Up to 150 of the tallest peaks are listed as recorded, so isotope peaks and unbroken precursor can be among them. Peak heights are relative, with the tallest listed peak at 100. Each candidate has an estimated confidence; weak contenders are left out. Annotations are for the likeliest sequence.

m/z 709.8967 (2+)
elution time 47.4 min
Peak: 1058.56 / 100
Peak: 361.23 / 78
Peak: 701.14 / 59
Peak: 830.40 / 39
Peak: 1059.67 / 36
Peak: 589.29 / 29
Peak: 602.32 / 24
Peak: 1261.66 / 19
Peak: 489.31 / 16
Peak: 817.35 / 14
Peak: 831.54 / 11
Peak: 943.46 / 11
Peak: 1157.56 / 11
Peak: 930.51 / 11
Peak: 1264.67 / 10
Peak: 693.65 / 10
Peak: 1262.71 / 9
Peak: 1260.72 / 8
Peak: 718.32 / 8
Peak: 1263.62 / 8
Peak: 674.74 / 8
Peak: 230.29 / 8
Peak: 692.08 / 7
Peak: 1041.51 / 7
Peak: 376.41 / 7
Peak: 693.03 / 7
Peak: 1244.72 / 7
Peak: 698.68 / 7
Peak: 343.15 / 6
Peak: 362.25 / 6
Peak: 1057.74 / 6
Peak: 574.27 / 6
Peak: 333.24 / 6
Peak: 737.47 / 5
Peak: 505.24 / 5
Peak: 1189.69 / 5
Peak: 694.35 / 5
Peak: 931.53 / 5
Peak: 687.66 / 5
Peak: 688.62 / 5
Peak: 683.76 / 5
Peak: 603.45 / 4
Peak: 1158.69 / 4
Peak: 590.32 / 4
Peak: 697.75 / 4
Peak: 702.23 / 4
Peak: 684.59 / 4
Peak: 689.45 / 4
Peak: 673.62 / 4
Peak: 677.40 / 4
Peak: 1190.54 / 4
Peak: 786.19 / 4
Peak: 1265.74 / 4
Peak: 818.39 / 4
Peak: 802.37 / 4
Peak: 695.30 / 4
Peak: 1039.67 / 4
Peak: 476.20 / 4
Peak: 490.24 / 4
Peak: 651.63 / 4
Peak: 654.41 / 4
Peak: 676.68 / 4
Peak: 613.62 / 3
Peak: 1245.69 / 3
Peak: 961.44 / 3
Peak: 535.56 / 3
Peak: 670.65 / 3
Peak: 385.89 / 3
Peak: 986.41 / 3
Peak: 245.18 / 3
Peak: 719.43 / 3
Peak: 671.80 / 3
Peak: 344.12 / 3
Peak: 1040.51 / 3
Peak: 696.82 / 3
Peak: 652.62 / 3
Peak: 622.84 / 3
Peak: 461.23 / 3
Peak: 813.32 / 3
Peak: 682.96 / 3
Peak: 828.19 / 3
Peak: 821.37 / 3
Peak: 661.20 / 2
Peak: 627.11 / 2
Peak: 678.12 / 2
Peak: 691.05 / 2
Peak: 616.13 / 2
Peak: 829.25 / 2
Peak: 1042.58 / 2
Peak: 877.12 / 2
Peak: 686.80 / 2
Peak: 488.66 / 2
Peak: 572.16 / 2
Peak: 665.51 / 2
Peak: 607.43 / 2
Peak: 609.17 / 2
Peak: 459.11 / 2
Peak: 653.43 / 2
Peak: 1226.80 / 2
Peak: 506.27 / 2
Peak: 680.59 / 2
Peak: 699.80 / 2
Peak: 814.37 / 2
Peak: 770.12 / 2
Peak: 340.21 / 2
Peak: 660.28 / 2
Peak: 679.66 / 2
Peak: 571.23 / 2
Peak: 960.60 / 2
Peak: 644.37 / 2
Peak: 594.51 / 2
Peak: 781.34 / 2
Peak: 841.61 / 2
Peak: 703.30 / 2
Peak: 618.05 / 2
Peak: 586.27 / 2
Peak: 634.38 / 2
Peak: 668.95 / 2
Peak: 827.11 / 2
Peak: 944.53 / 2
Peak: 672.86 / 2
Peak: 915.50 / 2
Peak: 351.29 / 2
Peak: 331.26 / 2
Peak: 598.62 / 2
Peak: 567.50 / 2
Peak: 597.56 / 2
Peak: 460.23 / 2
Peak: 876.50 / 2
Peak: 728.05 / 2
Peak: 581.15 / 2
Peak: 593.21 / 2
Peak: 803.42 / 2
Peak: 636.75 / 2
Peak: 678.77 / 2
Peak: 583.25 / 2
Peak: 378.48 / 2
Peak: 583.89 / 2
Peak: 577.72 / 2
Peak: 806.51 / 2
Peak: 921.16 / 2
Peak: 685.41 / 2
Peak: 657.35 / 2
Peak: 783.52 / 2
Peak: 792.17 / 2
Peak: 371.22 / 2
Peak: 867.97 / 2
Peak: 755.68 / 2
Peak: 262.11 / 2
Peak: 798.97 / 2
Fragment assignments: y3 +VSR = 361.23, y4 +D = 476.20, y5 +L = 589.29, y6 +E = 718.32, y7 +V = 817.35, y8 +L = 930.51, y9 +Q = 1058.56, b2 +[TMT6plex]-MQ = 489.31, b3 +L = 602.32, b5 +VE = 830.40, b6 +L = 943.46, b8 +DV = 1157.56, b9 +S = 1244.72, y3-H2O = 343.15, a1 = 333.24, a2 = 461.23, a3 = 574.27, precursor-H2O^2+ = 701.14, y3 isotope = 362.25, b2 isotope = 490.24, y5 isotope = 590.32, b3 isotope = 603.45, y6 isotope = 719.43, y7 isotope = 818.39, b5 isotope = 831.54, y8 isotope = 931.53, b6 isotope = 944.53, y9 isotope = 1059.67, b8 isotope = 1158.69, b9 isotope = 1245.69
ID: [TMT6plex]-MQLVELDVSR
Confidence: 99%
Alternative assignments: n/a
PTMs: a TMT 6/10/11-plex tag on the N-terminus; Molecular formula: C58[13C]4H108N15[15N]O19S; Theoretical neutral mass: 1417.7802 Da; Intensity explained: 57%; Bonds covered: 9 of 9; Observed mass: 1417.779 Da

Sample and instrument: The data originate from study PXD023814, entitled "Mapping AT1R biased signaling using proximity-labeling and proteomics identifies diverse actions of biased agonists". Source organism: Homo sapiens. The sample: material: cells (streptavidin-enriched proximity-labeled proteins); genotype: doxycycline-inducible AT1R-APEX overexpression; extract: biotin-streptavidin enrichment; method: TMT multiplexed labeling, Orbitrap. The digesting enzyme was trypsin. Acquired with CID fragmentation. Expect fragment mass errors of up to 0.5 m/z.